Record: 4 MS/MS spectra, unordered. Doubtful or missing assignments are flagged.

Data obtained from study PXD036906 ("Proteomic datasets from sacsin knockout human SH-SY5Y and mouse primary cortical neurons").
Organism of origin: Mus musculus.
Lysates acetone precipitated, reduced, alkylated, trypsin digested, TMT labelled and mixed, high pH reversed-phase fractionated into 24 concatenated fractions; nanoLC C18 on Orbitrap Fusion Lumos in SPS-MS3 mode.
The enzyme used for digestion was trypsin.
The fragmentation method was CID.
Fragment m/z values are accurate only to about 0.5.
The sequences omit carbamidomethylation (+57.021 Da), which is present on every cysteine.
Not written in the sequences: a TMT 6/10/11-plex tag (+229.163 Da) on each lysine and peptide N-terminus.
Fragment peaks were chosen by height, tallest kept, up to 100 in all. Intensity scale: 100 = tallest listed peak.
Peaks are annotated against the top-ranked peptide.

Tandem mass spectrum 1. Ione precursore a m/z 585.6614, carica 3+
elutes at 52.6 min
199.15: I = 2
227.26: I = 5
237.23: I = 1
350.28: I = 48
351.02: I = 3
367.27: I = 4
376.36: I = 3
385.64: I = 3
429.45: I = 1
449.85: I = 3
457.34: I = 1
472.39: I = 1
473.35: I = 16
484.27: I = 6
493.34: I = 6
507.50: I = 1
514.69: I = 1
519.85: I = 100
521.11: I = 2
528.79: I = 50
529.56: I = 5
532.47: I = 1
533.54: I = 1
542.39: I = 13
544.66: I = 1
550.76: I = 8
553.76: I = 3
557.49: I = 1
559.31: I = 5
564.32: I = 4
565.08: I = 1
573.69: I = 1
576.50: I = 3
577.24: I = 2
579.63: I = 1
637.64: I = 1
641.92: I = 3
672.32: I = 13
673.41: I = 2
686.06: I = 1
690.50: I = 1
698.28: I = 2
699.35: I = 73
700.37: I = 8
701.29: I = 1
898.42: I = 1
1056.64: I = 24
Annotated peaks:
- y2 +PK, 473.35
- y4 +PE, 699.35
- y4^2+, 350.28
- y8^2+, 542.39
- b6, 672.32
- b8^2+ +PE, 449.85
- b9^2+ +S, 493.34
- b10 +A, 1056.64
- b10^2+, 528.79
- b11^2+ +P, 577.24
- b12^2+ +E, 641.92
- b9-18^2+, 484.27
- b10-18^2+, 519.85
- b6 isotope, 673.41
- y4 isotope, 700.37
Assignment: AASGGVPESAPEPK 99%
Matched intensity: 83% | Residues whose order the peaks leave open: A1-V6, P7-E8, P13-K14

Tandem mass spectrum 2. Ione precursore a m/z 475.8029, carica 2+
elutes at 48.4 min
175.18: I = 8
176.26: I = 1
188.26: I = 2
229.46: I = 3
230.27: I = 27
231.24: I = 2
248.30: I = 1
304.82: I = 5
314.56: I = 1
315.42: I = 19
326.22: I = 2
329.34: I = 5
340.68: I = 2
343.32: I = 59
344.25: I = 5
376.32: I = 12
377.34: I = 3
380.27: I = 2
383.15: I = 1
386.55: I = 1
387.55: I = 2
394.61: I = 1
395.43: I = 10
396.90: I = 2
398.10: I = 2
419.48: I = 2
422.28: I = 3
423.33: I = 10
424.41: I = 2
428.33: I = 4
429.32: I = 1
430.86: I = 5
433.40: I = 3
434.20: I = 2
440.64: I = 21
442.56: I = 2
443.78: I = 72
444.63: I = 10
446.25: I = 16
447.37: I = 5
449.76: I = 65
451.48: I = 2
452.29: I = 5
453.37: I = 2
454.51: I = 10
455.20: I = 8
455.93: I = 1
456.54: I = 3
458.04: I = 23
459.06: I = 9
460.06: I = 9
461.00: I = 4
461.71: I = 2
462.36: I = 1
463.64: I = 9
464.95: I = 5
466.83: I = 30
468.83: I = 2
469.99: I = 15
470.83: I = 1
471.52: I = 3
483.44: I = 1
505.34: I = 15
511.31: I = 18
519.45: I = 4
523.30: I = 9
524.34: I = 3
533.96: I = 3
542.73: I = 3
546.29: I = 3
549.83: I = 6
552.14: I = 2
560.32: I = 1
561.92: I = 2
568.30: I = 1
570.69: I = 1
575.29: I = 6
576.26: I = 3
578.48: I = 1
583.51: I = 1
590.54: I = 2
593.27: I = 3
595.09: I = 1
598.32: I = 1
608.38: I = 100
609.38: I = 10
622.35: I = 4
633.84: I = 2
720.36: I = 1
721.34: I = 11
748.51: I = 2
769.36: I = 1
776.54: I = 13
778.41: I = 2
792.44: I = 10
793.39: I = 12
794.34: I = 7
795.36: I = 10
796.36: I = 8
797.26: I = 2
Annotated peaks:
- y1 +R, 175.18
- y6, 608.38
- b6, 776.54
- y3-17, 326.22
- a1, 315.42
- y3 or b1, 343.32
- y4-17 or b2-17, 423.33
- y5 or b3, 511.31
- prec-18^2+, 466.83
- y6 isotope, 609.38
Assignment: LPAPPAR 80%; other 20%

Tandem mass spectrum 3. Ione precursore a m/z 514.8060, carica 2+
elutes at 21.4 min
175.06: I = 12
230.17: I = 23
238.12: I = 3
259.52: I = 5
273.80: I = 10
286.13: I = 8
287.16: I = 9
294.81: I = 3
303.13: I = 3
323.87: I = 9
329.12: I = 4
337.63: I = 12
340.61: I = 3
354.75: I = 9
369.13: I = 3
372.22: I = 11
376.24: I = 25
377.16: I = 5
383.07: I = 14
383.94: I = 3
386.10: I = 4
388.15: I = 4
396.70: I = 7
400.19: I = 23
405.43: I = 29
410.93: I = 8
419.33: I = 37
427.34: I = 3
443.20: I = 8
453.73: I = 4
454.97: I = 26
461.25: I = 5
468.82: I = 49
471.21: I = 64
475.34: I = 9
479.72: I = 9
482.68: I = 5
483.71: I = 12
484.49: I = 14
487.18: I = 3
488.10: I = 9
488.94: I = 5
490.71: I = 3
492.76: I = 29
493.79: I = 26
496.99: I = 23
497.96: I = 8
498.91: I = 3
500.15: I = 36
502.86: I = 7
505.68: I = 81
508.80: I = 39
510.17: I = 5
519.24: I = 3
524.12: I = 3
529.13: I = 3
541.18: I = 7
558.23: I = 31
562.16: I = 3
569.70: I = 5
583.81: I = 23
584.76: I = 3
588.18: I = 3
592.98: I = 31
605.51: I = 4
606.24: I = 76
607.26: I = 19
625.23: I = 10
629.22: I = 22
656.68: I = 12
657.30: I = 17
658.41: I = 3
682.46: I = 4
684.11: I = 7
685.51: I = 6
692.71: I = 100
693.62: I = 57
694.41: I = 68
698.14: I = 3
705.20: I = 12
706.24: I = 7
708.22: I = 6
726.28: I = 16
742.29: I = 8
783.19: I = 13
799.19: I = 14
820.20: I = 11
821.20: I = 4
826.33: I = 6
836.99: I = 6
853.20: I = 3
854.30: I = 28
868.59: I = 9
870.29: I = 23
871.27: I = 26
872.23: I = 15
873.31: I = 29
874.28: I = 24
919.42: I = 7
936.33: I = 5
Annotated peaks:
- y1 +R, 175.06
- y3 +GA, 303.13
- y5 +GT, 461.25
- y6 +P, 558.23
- y7 +A, 629.22
- y8 +L, 742.29
- b1 +G, 287.16
- b2 +L, 400.19
- b3 +A, 471.21
- b5 +PG, 625.23
- b6 +T, 726.28
- b7 +G, 783.19
- b8 +A, 854.30
- y3-17, 286.13
- y4-18, 386.10
- y6-17, 541.18
- a2, 372.22
- prec-18^2+, 505.68
Assignment: GLAPGTGAR 99%
Matched intensity: 23% | Residues whose order the peaks leave open: none

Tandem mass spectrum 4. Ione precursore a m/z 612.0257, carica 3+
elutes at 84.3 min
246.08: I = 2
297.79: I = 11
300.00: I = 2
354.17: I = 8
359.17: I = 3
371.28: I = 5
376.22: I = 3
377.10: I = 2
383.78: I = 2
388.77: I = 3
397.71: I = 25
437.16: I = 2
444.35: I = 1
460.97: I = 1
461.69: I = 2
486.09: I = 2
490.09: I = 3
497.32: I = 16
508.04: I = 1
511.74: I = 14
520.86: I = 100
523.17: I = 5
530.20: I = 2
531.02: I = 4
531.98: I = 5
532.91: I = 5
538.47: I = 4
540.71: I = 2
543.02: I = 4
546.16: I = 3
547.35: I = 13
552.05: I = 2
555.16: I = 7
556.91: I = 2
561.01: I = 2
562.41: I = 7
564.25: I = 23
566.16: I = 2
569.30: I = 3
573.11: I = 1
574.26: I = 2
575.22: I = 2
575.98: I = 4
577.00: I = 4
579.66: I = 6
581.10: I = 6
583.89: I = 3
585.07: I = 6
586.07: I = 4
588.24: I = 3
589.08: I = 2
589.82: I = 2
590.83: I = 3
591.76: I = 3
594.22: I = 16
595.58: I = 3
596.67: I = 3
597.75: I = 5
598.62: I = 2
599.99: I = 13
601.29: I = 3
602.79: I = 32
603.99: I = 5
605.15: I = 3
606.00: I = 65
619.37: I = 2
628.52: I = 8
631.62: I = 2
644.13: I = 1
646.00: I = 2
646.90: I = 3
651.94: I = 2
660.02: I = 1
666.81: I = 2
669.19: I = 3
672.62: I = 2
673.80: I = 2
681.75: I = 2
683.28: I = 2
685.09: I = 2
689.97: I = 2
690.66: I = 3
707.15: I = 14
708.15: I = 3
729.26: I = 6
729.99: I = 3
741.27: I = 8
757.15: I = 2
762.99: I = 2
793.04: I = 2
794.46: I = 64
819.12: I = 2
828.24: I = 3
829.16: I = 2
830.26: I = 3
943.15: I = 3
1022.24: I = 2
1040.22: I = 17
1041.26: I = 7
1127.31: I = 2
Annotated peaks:
- y3 +LAR, 359.17
- y7, 741.27
- y8 +S, 828.24
- y10 +PD, 1040.22
- y10^2+, 520.86
- y11^2+ +S, 564.25
- b3 +GPL, 497.32
- b4 +P, 594.22
- b4^2+, 297.79
- b5 +L, 707.15
- b5^2+, 354.17
- b6 +S, 794.46
- b6^2+, 397.71
- b9^2+ +PDS, 547.35
- y10-18^2+, 511.74
- prec-18^3+, 606.00
- b5 isotope, 708.15
- y8 isotope, 829.16
- y10 isotope, 1041.26
Assignment: GPLPLSPDSPATLLAR 99%
Matched intensity: 60% | Residues whose order the peaks leave open: G1-L3, P7-D8, P10-L13, L14-R16